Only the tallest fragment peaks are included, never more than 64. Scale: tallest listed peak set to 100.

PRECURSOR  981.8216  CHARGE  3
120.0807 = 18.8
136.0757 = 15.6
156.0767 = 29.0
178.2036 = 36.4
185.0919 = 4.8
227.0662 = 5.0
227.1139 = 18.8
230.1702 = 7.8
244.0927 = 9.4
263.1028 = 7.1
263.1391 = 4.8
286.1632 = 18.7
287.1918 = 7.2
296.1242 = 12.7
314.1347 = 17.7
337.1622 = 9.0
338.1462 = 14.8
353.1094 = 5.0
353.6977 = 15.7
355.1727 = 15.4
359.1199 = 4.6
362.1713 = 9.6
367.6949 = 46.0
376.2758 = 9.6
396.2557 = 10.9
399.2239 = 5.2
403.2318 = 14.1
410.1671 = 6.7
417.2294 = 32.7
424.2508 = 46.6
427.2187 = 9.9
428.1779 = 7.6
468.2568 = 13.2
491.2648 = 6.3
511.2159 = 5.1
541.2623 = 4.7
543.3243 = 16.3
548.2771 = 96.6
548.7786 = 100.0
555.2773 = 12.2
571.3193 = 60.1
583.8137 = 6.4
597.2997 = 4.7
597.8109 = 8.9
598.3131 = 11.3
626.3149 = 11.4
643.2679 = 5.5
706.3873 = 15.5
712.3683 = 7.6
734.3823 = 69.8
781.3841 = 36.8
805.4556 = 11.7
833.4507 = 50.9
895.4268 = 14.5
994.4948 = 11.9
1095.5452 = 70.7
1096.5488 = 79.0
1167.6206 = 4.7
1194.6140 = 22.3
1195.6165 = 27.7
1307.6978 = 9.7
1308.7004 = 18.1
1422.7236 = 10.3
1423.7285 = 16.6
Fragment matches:
- y1 +H, 156.0767
- y2 +A, 227.1139
- y3 +Q, 355.1727
- y4 +I, 468.2568
- y5 +E, 597.2997
- y7 +PS, 781.3841
- y8 +N, 895.4268
- y9 +V, 994.4948
- b1 +[TMT6plex]-G, 287.1918
- b2 +H, 424.2508
- b3 +F, 571.3193
- b3²⁺, 286.1632
- b4 +Y, 734.3823
- b4²⁺, 367.6949
- b5 +V, 833.4507
- b5²⁺, 417.2294
- b7 +FD, 1095.5452
- b7²⁺, 548.2771
- b8 +V, 1194.6140
- b8²⁺, 597.8109
- b9 +L, 1307.6978
- b10 +D, 1422.7236
- y3-H2O, 337.1622
- y3-NH3, 338.1462
- a2, 396.2557
- a3, 543.3243
- a4, 706.3873
- a5, 805.4556
- internal-PS, 185.0919
- internal-DQ, 244.0927
- internal-FD, 263.1028
- internal-YV, 263.1391
- internal-PSE-H2O, 296.1242
- internal-PSE, 314.1347
- internal-DQD, 359.1199
- internal-VFD, 362.1713
- internal-PSEI, 427.2187
- internal-NPSE, 428.1779
- internal-PSEIQ, 555.2773
- internal-PSEIQA, 626.3149
- immonium F, 120.0807
- immonium Y, 136.0757
- intact tag, 230.1702
- b7²⁺ isotope, 548.7786
- b8²⁺ isotope, 598.3131
- b7 isotope, 1096.5488
- b8 isotope, 1195.6165
- b10 isotope, 1423.7285
Interpretation: [TMT6plex]-GHFYVFDVLDQDGNIVNPSEIQAH
ID confidence: 0.99
Could also be: none
Mods: a TMT 6/10/11-plex tag on the N-terminus | Monoisotopic mass: 2942.4402 Da | Precursor mass error: +0.9 ppm | Explained intensity: 88% | Bonds covered: 17 of 23 | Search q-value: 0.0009 | Source protein: Carnitine O-palmitoyltransferase 2, mitochondrial (Cpt2, P52825) | Protein positions: 249-272 | Measured neutral mass: 2942.443 Da | Order not shown by the fragments: F6-D7, Q11-I15, P18-S19

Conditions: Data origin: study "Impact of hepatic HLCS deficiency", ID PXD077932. In terms of species, the sample is from Mus musculus. Experimental condition: run type: fraction series; material: liver; genotype: Hlcs floxed; time: 24 h fasted; tmt mix: eGFP-injected control and iCre-injected Hlcs liver knockout; fraction: 3. Enzyme: trypsin. Fragmentation: HCD; instrument: Orbitrap Fusion Lumos.